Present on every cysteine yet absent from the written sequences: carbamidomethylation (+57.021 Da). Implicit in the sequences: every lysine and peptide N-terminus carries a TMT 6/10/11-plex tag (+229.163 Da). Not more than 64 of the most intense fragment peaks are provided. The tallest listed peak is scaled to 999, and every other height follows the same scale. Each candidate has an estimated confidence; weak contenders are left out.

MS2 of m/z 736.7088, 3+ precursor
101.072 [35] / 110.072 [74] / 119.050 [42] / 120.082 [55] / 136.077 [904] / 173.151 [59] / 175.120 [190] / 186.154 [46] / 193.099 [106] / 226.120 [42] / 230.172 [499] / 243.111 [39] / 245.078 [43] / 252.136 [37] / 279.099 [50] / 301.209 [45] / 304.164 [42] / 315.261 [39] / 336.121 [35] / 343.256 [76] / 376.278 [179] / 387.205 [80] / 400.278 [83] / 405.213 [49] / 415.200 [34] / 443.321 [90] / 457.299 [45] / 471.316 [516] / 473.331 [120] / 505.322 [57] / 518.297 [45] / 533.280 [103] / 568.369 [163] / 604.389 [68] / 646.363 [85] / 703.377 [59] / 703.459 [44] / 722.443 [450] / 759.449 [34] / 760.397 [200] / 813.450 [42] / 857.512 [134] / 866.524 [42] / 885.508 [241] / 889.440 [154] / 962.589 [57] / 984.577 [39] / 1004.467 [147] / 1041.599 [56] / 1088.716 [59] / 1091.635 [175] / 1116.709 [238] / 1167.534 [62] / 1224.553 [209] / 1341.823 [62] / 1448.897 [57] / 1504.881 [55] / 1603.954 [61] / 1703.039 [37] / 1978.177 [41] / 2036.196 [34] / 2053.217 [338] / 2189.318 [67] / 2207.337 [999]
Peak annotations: 101.072 is imm Q; 136.077 is imm Y; 175.120 is y1; 226.120 is int GAP; 230.172 is tag ion; 243.111 is int GGQ; 245.078 is int DE; 252.136 is int PPG; 279.099 is int YD; 304.164 is y2; 315.261 is a1; 336.121 is int GYD; 343.256 is b1; 387.205 is y3-H2O; 400.278 is b2; 405.213 is y3; 415.200 is int PPGY; 443.321 is a3; 471.316 is b3; 518.297 is y4; 568.369 is b4; 703.377 is y6; 722.443 is b6; 760.397 is y7; 857.512 is a7; 885.508 is b7; 889.440 is y8; 984.577 is b8; 1004.467 is y9; 1041.599 is b9; 1167.534 is y10; 1224.553 is y11
Proposed sequence: IGAPPGYVGYDEGGQLTER (very high, 99%)
Elemental formula: C95[13C]4H151N24[15N]O32 | Theoretical neutral mass: 2207.1062 Da | Precursor error: -0.7 ppm | Matched intensity: 58% | Bond coverage: 16 of 18 | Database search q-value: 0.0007 | Protein match: ATP-dependent Clp protease ATP-binding subunit (clpC2, Q0K1F3) | Protein positions: 674-692 | Species: Cupriavidus necator | Termini: one end was not made by the enzyme | Order taken from the database: P5-G6, G14-Q15

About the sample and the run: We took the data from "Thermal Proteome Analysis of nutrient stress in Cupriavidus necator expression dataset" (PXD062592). Taxonomy: Cupriavidus necator H16. Cleavage enzyme: trypsin. Run on Q Exactive. Fragment peaks have been charge-reduced to 1+ wherever their charge could be determined.